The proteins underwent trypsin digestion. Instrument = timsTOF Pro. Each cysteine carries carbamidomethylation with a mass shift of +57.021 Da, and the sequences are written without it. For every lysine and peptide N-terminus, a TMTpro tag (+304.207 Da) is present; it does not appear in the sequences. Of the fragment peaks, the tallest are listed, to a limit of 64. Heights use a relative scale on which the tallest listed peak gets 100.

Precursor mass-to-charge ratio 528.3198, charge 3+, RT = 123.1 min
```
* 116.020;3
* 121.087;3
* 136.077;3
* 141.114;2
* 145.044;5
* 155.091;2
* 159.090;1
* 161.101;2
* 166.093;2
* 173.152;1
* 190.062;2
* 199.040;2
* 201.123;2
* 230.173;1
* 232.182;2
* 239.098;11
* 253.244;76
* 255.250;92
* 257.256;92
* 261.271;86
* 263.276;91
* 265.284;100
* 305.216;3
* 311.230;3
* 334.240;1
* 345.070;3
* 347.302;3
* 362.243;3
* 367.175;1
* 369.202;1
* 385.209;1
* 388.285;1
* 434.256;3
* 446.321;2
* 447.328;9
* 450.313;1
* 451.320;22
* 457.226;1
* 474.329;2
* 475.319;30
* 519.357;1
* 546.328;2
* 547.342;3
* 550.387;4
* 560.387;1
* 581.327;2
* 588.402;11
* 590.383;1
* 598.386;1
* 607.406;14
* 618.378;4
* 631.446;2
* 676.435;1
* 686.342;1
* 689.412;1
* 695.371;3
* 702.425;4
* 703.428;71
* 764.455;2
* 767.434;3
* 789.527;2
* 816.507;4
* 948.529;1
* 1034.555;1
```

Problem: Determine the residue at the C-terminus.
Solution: Lysine (K)

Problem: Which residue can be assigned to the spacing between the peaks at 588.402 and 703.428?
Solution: Difference 115.026, in line with aspartate (D) (residue mass 115.027).

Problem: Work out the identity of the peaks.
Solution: 305.216 = whole tag | 334.240 = a1 | 447.328 = a2 | 451.320 = y1 | 475.319 = b2 | 550.387 = y2 | 588.402 = b3 | 590.383 = y3-17 | 607.406 = y3 | 703.428 = b4 | 767.434 = y4 | 816.507 = b5

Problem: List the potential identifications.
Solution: {"GLLDICGVK": 0.99}

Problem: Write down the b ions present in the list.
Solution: b2, b3, b4 and b5.

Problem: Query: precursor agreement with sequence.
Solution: By calculation the m/z is 528.3209, which means an error of -2.1 ppm.